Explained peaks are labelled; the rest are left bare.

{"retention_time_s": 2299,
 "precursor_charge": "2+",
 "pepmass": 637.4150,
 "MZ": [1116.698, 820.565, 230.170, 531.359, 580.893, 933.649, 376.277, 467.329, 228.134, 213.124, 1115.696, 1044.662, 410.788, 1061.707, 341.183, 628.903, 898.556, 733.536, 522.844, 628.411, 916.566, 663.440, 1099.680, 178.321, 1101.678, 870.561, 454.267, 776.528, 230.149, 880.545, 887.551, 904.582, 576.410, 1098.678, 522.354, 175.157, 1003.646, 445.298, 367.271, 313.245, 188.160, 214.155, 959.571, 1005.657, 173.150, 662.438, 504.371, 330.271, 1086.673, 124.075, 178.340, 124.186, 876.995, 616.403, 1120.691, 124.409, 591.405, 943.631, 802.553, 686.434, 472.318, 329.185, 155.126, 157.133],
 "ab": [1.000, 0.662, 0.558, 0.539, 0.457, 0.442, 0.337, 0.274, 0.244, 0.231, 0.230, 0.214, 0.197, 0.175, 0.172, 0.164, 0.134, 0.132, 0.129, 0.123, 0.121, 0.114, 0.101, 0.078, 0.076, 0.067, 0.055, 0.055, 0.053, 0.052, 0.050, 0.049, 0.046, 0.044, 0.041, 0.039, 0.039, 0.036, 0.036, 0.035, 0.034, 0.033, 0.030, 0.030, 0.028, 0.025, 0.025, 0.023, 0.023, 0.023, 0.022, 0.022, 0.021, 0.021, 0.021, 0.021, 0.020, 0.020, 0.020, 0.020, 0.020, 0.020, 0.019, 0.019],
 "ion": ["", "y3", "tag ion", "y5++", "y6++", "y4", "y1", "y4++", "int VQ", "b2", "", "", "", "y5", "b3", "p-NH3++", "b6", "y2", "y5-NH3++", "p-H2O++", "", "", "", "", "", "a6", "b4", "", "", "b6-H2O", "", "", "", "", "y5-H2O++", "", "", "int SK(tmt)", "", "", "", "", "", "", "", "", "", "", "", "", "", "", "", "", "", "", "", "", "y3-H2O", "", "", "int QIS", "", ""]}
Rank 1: (ac)-AVQISK(tmt)K(tmt)
Certainty: 99%
Modifications: acetylation on the N-terminus, a TMT 6/10/11-plex tag on K6 and a TMT 6/10/11-plex tag on K7 | Formula: C52[13C]8H106N12[15N]2O15 | Backbone bonds with an ion: 6 of 6 | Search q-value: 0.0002 | Protein match: Small ribosomal subunit protein uS3 (RPS3, P23396) | Protein positions: 2-8 | Measured neutral mass: 1272.815 Da | Residues the ladder does not order: none

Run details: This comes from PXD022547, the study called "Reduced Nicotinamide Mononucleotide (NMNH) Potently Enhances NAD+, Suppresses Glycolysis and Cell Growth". This one is from Homo sapiens. Sample details: material: cultured cells. The enzyme used for digestion was trypsin. Spectra were recorded on Orbitrap Fusion Lumos using HCD fragmentation.